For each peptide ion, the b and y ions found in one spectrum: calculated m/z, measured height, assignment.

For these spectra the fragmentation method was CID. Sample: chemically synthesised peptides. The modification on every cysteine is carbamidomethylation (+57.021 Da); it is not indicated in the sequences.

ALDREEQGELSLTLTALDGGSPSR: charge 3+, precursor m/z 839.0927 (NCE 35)
mz = 300.155; intensity = 2; ion = b3
mz = 359.204; intensity = 36; ion = y3
mz = 394.698; intensity = 1; ion = y8++
mz = 446.236; intensity = 34; ion = y4
mz = 450.215; intensity = 1; ion = b8++
mz = 456.257; intensity = 2; ion = b4
mz = 480.741; intensity = 3; ion = y10++
mz = 503.257; intensity = 9; ion = y5
mz = 514.736; intensity = 2; ion = b9++
mz = 537.283; intensity = 2; ion = y11++
mz = 560.279; intensity = 31; ion = y6
mz = 571.278; intensity = 4; ion = b10++
mz = 585.299; intensity = 1; ion = b5
mz = 587.807; intensity = 4; ion = y12++
mz = 644.349; intensity = 2; ion = y13++
mz = 671.336; intensity = 8; ion = b12++
mz = 675.306; intensity = 39; ion = y7
mz = 687.865; intensity = 4; ion = y14++
mz = 714.342; intensity = 9; ion = b6
mz = 721.860; intensity = 12; ion = b13++
mz = 744.407; intensity = 8; ion = y15++
mz = 778.402; intensity = 12; ion = b14++
mz = 788.390; intensity = 36; ion = y8
mz = 808.928; intensity = 11; ion = y16++
mz = 828.926; intensity = 23; ion = b15++
mz = 842.400; intensity = 2; ion = b7
mz = 859.427; intensity = 21; ion = y9
mz = 864.444; intensity = 14; ion = b16++
mz = 899.422; intensity = 4; ion = b8
mz = 920.986; intensity = 39; ion = b17++
mz = 960.474; intensity = 23; ion = y10
mz = 965.989; intensity = 6; ion = y19++
mz = 978.500; intensity = 57; ion = b18++
mz = 1007.010; intensity = 14; ion = b19++
mz = 1028.464; intensity = 7; ion = b9
mz = 1030.511; intensity = 4; ion = y20++
mz = 1035.521; intensity = 56; ion = b20++
mz = 1073.559; intensity = 6; ion = y11
mz = 1079.037; intensity = 100; ion = b21++
mz = 1108.561; intensity = 3; ion = y21++
mz = 1127.563; intensity = 5; ion = b22++
mz = 1141.548; intensity = 6; ion = b10
mz = 1166.075; intensity = 3; ion = y22++
mz = 1171.079; intensity = 8; ion = b23++
mz = 1174.606; intensity = 4; ion = y12
mz = 1228.580; intensity = 4; ion = b11
mz = 1341.664; intensity = 6; ion = b12
mz = 1442.712; intensity = 1; ion = b13
mz = 1555.796; intensity = 2; ion = b14

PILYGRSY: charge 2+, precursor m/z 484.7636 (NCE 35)
mz = 182.081; intensity = 2; ion = y1
mz = 211.144; intensity = 36; ion = b2
mz = 269.113; intensity = 2; ion = y2
mz = 324.228; intensity = 20; ion = b3
mz = 350.711; intensity = 1; ion = b6++
mz = 379.695; intensity = 2; ion = y6++
mz = 394.227; intensity = 5; ion = b7++
mz = 425.214; intensity = 1; ion = y3
mz = 645.299; intensity = 46; ion = y5
mz = 700.414; intensity = 1; ion = b6
mz = 758.383; intensity = 100; ion = y6
mz = 787.446; intensity = 2; ion = b7
mz = 871.467; intensity = 6; ion = y7

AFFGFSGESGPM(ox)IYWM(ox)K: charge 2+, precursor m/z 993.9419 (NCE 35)
mz = 294.148; intensity = 5; ion = y2
mz = 366.181; intensity = 1; ion = b3
mz = 423.203; intensity = 6; ion = b4
mz = 480.228; intensity = 47; ion = y3
mz = 570.271; intensity = 12; ion = b5
mz = 643.291; intensity = 99; ion = y4
mz = 657.303; intensity = 10; ion = b6
mz = 665.794; intensity = 1; ion = y11++
mz = 709.310; intensity = 4; ion = y12++
mz = 714.325; intensity = 5; ion = b7
mz = 756.375; intensity = 17; ion = y5
mz = 782.844; intensity = 6; ion = y13++
mz = 811.355; intensity = 26; ion = y14++
mz = 843.367; intensity = 33; ion = b8
mz = 884.889; intensity = 82; ion = y15++
mz = 903.410; intensity = 3; ion = y6
mz = 930.399; intensity = 35; ion = b9
mz = 958.423; intensity = 3; ion = y16++
mz = 1000.463; intensity = 23; ion = y7
mz = 1057.484; intensity = 100; ion = y8
mz = 1144.517; intensity = 100; ion = y9
mz = 1231.509; intensity = 10; ion = b12
mz = 1273.559; intensity = 21; ion = y10
mz = 1330.581; intensity = 67; ion = y11
mz = 1344.593; intensity = 77; ion = b13
mz = 1417.613; intensity = 69; ion = y12
mz = 1507.656; intensity = 58; ion = b14
mz = 1564.681; intensity = 8; ion = y13
mz = 1621.703; intensity = 11; ion = y14
mz = 1693.736; intensity = 17; ion = b15
mz = 1768.771; intensity = 2; ion = y15
mz = 1840.771; intensity = 11; ion = b16

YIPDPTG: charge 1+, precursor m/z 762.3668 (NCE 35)
mz = 274.140; intensity = 21; ion = y3
mz = 277.155; intensity = 1; ion = b2
mz = 389.167; intensity = 2; ion = y4
mz = 486.219; intensity = 100; ion = y5
mz = 489.234; intensity = 3; ion = b4
mz = 687.335; intensity = 2; ion = b6

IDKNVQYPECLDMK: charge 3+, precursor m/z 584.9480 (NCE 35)
mz = 229.118; intensity = 7; ion = b2
mz = 253.636; intensity = 3; ion = y4++
mz = 278.153; intensity = 13; ion = y2
mz = 285.666; intensity = 3; ion = b5++
mz = 333.651; intensity = 4; ion = y5++
mz = 349.695; intensity = 7; ion = b6++
mz = 357.213; intensity = 10; ion = b3
mz = 393.180; intensity = 7; ion = y3
mz = 398.172; intensity = 4; ion = y6++
mz = 431.227; intensity = 25; ion = b7++
mz = 446.699; intensity = 100; ion = y7++
mz = 471.256; intensity = 22; ion = b4
mz = 479.753; intensity = 9; ion = b8++
mz = 506.264; intensity = 10; ion = y4
mz = 528.230; intensity = 37; ion = y8++
mz = 544.275; intensity = 15; ion = b9++
mz = 570.325; intensity = 37; ion = b5
mz = 592.260; intensity = 4; ion = y9++
mz = 624.290; intensity = 10; ion = b10++
mz = 641.794; intensity = 18; ion = y10++
mz = 666.295; intensity = 7; ion = y5
mz = 680.832; intensity = 6; ion = b11++
mz = 698.383; intensity = 27; ion = b6
mz = 738.345; intensity = 27; ion = b12++
mz = 762.863; intensity = 25; ion = y12++
mz = 795.338; intensity = 16; ion = y6
mz = 803.866; intensity = 12; ion = b13++
mz = 820.376; intensity = 31; ion = y13++
mz = 861.446; intensity = 40; ion = b7
mz = 892.390; intensity = 81; ion = y7
mz = 958.499; intensity = 3; ion = b8
mz = 1055.454; intensity = 9; ion = y8
mz = 1087.542; intensity = 1; ion = b9

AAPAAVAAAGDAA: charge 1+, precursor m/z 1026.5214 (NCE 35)
mz = 382.208; intensity = 2; ion = b5
mz = 481.277; intensity = 6; ion = b6
mz = 546.252; intensity = 3; ion = y7
mz = 552.314; intensity = 13; ion = b7
mz = 623.351; intensity = 22; ion = b8
mz = 645.320; intensity = 2; ion = y8
mz = 694.388; intensity = 30; ion = b9
mz = 751.410; intensity = 13; ion = b10
mz = 866.437; intensity = 37; ion = b11
mz = 884.447; intensity = 20; ion = y11
mz = 937.474; intensity = 100; ion = b12

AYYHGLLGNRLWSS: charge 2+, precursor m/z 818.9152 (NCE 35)
mz = 379.161; intensity = 3; ion = y3
mz = 398.171; intensity = 3; ion = b3
mz = 492.245; intensity = 5; ion = y4
mz = 495.246; intensity = 1; ion = b9++
mz = 523.293; intensity = 2; ion = y9++
mz = 535.230; intensity = 13; ion = b4
mz = 551.804; intensity = 1; ion = y10++
mz = 573.296; intensity = 11; ion = b10++
mz = 592.251; intensity = 10; ion = b5
mz = 620.333; intensity = 44; ion = y11++
mz = 629.838; intensity = 18; ion = b11++
mz = 648.346; intensity = 7; ion = y5
mz = 701.865; intensity = 23; ion = y12++
mz = 705.336; intensity = 24; ion = b6
mz = 722.878; intensity = 73; ion = b12++
mz = 762.389; intensity = 8; ion = y6
mz = 766.394; intensity = 100; ion = b13++
mz = 783.397; intensity = 13; ion = y13++
mz = 875.441; intensity = 4; ion = b8
mz = 932.495; intensity = 30; ion = y8
mz = 989.484; intensity = 3; ion = b9
mz = 1045.579; intensity = 13; ion = y9
mz = 1102.600; intensity = 49; ion = y10
mz = 1145.585; intensity = 6; ion = b10
mz = 1239.659; intensity = 8; ion = y11
mz = 1258.669; intensity = 11; ion = b11
mz = 1402.723; intensity = 2; ion = y12

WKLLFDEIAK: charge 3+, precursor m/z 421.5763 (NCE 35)
mz = 147.113; intensity = 8; ion = y1
mz = 158.094; intensity = 9; ion = b2++
mz = 218.150; intensity = 15; ion = y2
mz = 271.178; intensity = 6; ion = b4++
mz = 288.155; intensity = 17; ion = y5++
mz = 315.182; intensity = 4; ion = b2
mz = 331.234; intensity = 88; ion = y3
mz = 344.713; intensity = 29; ion = b5++
mz = 361.690; intensity = 51; ion = y6++
mz = 402.226; intensity = 30; ion = b6++
mz = 428.266; intensity = 2; ion = b3
mz = 460.277; intensity = 40; ion = y4
mz = 466.747; intensity = 5; ion = b7++
mz = 474.774; intensity = 6; ion = y8++
mz = 523.289; intensity = 4; ion = b8++
mz = 538.821; intensity = 80; ion = y9++
mz = 541.350; intensity = 17; ion = b4
mz = 558.808; intensity = 18; ion = b9++
mz = 575.304; intensity = 100; ion = y5
mz = 688.418; intensity = 6; ion = b5
mz = 722.372; intensity = 26; ion = y6
mz = 803.445; intensity = 2; ion = b6
mz = 835.456; intensity = 2; ion = y7
mz = 932.488; intensity = 2; ion = b7
mz = 948.540; intensity = 2; ion = y8